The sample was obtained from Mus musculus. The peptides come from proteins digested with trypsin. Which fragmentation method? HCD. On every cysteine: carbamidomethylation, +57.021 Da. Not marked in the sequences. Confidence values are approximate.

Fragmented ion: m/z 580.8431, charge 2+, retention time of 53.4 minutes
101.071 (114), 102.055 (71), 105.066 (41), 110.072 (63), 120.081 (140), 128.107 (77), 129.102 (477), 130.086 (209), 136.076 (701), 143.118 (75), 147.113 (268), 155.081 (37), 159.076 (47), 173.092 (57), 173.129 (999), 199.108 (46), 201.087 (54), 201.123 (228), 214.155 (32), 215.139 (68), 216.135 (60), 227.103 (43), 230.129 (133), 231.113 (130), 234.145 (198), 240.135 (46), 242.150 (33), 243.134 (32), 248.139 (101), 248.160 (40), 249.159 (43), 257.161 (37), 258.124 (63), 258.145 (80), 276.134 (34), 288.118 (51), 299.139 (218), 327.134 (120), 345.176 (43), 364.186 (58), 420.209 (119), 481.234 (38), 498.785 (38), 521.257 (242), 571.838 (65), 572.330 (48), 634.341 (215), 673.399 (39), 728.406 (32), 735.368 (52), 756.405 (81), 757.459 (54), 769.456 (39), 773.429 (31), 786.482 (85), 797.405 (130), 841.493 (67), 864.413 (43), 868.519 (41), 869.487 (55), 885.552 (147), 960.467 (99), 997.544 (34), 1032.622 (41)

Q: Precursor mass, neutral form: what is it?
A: 1159.672 Da; that is (m/z − 1.00728) times 2.

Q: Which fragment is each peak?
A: 101.071 -> a1; 102.055 -> immonium E; 120.081 -> immonium F; 129.102 -> y1-H2O; 130.086 -> y1-NH3; 147.113 -> y1; 248.139 -> a2; 257.161 -> y2-H2O; 258.124 -> b2-H2O; 258.145 -> y2-NH3; 276.134 -> b2; 498.785 -> b8-H2O^2; 571.838 -> p-H2O^2; 572.330 -> p-NH3^2; 673.399 -> y5; 756.405 -> b6-NH3; 769.456 -> y6-NH3; 773.429 -> b6; 786.482 -> y6; 869.487 -> b7-NH3; 885.552 -> y7; 997.544 -> b8-NH3; 1032.622 -> y8

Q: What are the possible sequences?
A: QFVIRELQK
Certainty: almost certain

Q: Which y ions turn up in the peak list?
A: y1, y5, y6, y7 and y8.

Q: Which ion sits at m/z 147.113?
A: What appears at m/z 147.113 is y1, namely the last residue (K), charge 1+.

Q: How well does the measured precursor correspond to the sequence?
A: +0.3 ppm, based on a calculated m/z of 580.8429.

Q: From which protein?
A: Sulfate transporter (Slc26a2, Q62273), residues 68 to 76.